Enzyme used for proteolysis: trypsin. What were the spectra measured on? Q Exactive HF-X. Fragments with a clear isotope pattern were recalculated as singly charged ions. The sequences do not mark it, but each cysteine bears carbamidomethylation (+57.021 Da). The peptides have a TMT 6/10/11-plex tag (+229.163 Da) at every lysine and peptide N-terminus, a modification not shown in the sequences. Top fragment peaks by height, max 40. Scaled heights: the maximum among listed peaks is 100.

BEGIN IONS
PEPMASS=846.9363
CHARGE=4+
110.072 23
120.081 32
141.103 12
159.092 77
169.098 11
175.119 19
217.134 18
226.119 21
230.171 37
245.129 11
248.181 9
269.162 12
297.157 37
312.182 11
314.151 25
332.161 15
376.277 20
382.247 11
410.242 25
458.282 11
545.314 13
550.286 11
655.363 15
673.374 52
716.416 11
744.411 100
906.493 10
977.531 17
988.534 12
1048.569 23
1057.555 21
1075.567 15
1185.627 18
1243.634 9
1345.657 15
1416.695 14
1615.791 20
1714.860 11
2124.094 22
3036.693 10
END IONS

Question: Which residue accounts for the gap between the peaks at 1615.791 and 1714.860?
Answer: The gap comes to 99.069. The residue that fits is valine (V), residue mass 99.068.

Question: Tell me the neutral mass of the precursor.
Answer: By the relation M = (m/z − 1.00728) × 4, M is 3383.716 Da.

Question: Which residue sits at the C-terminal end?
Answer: Arginine, symbol R.

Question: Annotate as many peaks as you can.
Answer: 175.119 (y1 +R); 312.182 (y2 +H); 550.286 (y4 +HT); 906.493 (y8); 977.531 (y9 +A); 1048.569 (y10 +A); 1185.627 (y11 +H); 1345.657 (y12 +C); 1416.695 (y13 +A); 1615.791 (y15 +AQ); 1714.860 (y16 +V); 2124.094 (y21); 458.282 (b2 +DL); 545.314 (b3 +S); 673.374 (b4 +Q); 744.411 (b5 +A); 988.534 (b7 +PF); 1075.567 (b8 +S); 655.363 (b4-H2O); 1057.555 (b8-H2O); 1243.634 (b9-H2O); 716.416 (a5); 141.103 (internal AP-CO); 169.098 (internal AP); 217.134 (internal PF-CO); 226.119 (internal PAG); 245.129 (internal PF); 297.157 (internal QAP); 314.151 (internal PFS-H2O); 332.161 (internal PFS); 410.242 (internal PAGAL); 110.072 (imm H); 120.081 (imm F); 159.092 (imm W); 230.171 (tag ion)

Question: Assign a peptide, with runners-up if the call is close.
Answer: DLSQAPFSWPAGALVAQACHAATAALHTHR
How sure: 0.99
Not ruled out: nothing close

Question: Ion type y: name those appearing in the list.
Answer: y1, y2, y4, y8, y9, y10, y11, y12, y13, y15, y16 and y21.